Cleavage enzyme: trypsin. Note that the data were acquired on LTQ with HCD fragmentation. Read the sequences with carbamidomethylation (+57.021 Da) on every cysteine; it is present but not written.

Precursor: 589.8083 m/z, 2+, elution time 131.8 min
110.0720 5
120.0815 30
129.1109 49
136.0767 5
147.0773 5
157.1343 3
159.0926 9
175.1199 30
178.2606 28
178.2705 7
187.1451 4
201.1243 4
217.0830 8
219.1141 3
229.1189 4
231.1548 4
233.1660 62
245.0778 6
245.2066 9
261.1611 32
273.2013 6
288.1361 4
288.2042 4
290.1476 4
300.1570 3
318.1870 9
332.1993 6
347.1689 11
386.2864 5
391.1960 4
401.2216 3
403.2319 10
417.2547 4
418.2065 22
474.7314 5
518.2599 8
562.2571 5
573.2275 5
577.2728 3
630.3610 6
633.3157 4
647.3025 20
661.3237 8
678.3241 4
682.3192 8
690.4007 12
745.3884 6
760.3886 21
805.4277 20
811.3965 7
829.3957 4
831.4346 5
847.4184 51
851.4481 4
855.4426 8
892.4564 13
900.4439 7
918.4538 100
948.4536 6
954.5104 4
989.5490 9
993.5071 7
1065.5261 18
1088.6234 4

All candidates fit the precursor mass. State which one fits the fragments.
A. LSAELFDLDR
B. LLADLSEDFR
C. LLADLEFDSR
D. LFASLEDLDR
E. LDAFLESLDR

D.

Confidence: confident
Marked peaks:
120.08  imm(F)
175.12  y1
201.12  internal SL
217.08  internal ED-CO
219.11  internal FA
229.12  internal DL
233.17  a2
245.08  internal ED
261.16  b2
290.15  y2
332.20  b3
401.22  b4-H2O
403.23  y3
518.26  y4
647.30  y5
760.39  y6
847.42  y7
900.44  y8-H2O
918.45  y8
1065.53  y9